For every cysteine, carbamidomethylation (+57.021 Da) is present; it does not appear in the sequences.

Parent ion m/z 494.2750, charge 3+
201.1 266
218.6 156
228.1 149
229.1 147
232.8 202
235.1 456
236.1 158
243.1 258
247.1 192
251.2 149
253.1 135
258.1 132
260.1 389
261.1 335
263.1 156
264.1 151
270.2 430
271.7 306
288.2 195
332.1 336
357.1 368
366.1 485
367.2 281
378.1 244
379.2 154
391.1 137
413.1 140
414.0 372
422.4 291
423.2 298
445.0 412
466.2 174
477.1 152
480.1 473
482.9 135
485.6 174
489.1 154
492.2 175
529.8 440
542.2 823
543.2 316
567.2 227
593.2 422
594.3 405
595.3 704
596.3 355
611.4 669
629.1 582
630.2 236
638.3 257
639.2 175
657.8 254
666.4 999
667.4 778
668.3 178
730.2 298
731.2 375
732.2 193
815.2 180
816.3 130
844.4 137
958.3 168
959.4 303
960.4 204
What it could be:
  RIPPMAWSPLAGGK (confident, 99%)
Formula: C68H109N19O16S
Precursor error: +0.8 ppm
Cleavages seen: 7 of 13
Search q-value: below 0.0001
Protein match: Uncharacterized oxidoreductase YcsN (ycsN, P42972)
Organism: Bacillus subtilis
Measured neutral mass: 1479.803 Da
Identified fragments: 261.1: y3, 332.1: y4, 542.2: y6, 271.7: y6++, 270.2: b2, 232.8: b4++, 595.3: b5, 666.4: b6, 243.1: y3-H2O, 253.1: b2-NH3, 638.3: a6, 543.2: y6 13C, 596.3: b5 13C

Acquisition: The sample material stems from Bacillus subtilis subsp. subtilis NCIB 3610 = ATCC 6051 = DSM 10. The sample: strain: NCIB 3610; material: pellicle biofilm cells; time: 28 h. Proteolysis: trypsin. Dissociation method: HCD. Fragments were measured at unit resolution, so match them within 0.5 m/z.